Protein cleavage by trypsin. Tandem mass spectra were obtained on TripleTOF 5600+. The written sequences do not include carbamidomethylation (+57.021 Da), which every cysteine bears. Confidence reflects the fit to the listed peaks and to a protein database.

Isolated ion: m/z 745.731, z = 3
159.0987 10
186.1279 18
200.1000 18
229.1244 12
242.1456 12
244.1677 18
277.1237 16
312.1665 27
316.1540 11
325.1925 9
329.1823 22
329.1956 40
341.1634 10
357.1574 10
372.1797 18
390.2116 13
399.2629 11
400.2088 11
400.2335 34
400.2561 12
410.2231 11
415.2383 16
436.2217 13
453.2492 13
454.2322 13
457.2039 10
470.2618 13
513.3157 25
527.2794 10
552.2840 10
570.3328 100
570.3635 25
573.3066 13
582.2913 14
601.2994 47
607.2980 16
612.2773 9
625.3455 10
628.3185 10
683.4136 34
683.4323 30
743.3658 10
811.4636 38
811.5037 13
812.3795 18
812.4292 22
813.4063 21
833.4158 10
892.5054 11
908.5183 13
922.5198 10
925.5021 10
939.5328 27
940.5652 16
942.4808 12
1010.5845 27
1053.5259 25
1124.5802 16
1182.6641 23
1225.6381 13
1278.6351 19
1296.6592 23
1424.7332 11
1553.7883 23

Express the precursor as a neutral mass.
It is 2234.171 Da, since (m/z − 1.00728) × 3 gives that value.

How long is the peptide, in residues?
The peptide has 22 residues.

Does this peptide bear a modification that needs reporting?
No modifications to list.

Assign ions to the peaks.
312.17 y3-NH3; 329.20 y3; 400.23 y4; 415.24 b4; 453.25 int(PNLQ); 454.23 int(EPNL); 513.32 y5; 570.33 y6; 573.31 a6; 601.30 b6; 683.41 y7; 811.46 y8; 812.38 b8; 922.52 y9-NH3; 939.53 y9; 1010.58 y10; 1053.53 b10; 1124.58 b11; 1182.66 y12; 1225.64 b12; 1278.64 b13-H2O; 1296.66 b13; 1424.73 b14

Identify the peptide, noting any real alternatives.
FPAVGEPNLQATAQQLGLAPGR
Estimated probability: 99%

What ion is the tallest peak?
The annotation at m/z 570.3328 is y6, which stands for the last 6 residues (GLAPGR), charge 1+.

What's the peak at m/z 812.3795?
m/z 812.3795 represents b8, namely the first 8 residues (FPAVGEPN), charge 1+.

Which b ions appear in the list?
b4, b6, b8, b10, b11, b12, b13 and b14.

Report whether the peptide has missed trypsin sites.
No missed cleavages.